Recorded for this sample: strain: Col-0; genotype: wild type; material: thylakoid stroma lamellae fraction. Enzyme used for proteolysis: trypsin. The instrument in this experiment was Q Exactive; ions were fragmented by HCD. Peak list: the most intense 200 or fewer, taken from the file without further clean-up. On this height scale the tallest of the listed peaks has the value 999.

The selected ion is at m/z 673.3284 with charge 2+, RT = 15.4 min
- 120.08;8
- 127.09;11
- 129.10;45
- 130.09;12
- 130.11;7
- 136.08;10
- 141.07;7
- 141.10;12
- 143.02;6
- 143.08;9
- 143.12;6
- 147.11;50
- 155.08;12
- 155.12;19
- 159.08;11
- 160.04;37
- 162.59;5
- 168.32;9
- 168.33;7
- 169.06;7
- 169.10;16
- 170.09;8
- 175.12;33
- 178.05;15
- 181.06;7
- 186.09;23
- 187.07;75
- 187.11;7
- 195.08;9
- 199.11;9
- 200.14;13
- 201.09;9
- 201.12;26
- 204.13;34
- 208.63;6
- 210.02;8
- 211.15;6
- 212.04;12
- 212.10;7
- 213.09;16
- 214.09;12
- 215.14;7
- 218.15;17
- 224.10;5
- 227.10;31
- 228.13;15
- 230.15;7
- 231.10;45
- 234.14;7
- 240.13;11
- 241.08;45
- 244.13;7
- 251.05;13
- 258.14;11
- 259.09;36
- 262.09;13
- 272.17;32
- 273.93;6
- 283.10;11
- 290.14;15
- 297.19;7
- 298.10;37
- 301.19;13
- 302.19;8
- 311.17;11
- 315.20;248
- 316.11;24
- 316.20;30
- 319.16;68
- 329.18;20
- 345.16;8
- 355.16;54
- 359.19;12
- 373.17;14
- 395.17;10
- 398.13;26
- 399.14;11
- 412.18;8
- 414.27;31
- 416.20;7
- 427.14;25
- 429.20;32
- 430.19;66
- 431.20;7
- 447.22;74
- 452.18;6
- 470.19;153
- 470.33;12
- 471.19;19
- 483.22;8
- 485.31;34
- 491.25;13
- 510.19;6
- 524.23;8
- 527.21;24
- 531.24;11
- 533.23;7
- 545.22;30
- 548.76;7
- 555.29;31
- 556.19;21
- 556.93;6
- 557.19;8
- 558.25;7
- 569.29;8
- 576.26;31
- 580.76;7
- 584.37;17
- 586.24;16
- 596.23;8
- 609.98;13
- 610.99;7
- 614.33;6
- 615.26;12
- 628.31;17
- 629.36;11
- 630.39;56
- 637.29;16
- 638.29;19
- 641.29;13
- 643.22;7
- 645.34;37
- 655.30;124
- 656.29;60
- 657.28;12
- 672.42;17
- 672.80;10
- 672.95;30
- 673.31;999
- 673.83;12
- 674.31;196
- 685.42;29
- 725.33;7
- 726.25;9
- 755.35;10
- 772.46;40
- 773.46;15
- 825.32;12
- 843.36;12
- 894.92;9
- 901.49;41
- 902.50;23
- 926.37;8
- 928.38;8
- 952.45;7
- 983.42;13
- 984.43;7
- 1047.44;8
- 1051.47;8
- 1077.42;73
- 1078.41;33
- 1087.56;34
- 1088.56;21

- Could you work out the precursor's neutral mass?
  1344.642 Da [(m/z − 1.00728) × 2].

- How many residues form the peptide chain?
  13 residues in total.

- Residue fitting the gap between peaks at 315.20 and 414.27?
  A difference of 99.07 is observed; it matches valine (V), residue mass 99.07.

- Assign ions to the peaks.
  - y1 +K, 147.11
- y2 +A, 218.15
- y3 +P, 315.20
- y4 +V, 414.27
- y5 +A, 485.31
- y6 +V, 584.37
- y7 +T, 685.42
- y8 +S, 772.46
- y9 +E, 901.49
- y11 +GE, 1087.56
- b2 +EE, 259.09
- b3 +G, 316.11
- y1-H2O, 129.10
- y1-NH3, 130.09
- y2-H2O, 200.14
- y2-NH3, 201.12
- y3-H2O, 297.19
- b2-H2O, 241.08
- b3-H2O, 298.10
- b4-H2O, 427.14
- b5-H2O, 556.19
- b6-H2O, 643.22
- a2, 231.10
- internal STVA, 359.19
- y1-H2O isotope, 130.11
- y3 isotope, 316.20
- b5-H2O isotope, 557.19
- y8 isotope, 773.46
- y9 isotope, 902.50

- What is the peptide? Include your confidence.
  EEGEESTVAVPAK
ID confidence: 99%
Close rivals: none

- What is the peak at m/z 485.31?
  The ion y5 gives the peak at m/z 485.31; it corresponds to the last 5 residues (AVPAK), charge 1+.